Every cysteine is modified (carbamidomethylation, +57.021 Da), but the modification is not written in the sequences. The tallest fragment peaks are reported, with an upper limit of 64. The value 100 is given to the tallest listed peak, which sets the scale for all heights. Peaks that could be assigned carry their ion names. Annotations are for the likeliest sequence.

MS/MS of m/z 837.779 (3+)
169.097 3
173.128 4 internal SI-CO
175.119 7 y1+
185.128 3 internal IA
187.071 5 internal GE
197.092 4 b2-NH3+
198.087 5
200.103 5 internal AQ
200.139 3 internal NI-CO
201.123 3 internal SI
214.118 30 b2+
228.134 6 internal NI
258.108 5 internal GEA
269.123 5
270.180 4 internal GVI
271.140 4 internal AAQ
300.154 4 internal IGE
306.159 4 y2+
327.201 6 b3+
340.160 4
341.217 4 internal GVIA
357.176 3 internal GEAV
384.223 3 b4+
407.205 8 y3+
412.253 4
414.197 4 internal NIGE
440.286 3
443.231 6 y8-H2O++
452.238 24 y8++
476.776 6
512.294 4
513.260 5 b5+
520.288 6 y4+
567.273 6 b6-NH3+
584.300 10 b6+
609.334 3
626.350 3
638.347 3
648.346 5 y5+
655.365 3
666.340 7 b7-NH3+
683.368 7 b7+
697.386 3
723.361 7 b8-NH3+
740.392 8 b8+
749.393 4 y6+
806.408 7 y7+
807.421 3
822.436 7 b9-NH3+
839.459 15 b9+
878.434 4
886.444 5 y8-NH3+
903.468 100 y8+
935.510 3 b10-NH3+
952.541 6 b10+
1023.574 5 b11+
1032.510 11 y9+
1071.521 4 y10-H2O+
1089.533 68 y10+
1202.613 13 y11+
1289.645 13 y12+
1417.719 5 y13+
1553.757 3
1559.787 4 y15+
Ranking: {"VNIGEAVGVIAAQSIGEPGTQLTMR": "99%"}
Modifications: none | Theoretical neutral mass: 2510.3163 Da | Explained intensity: 89% | Organism: Pseudomonas aeruginosa | Neutral mass: 2510.315 Da

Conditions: The analysed material came from Pseudomonas aeruginosa PAO1. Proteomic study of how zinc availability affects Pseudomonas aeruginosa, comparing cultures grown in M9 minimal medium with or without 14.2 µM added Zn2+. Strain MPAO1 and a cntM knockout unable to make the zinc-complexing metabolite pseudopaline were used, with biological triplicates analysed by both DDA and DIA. Recorded for this sample: material: cells; medium: M9 minimal medium; time: 16 h (mid-log phase). Protease for the digest: trypsin. The instrument was Q Exactive.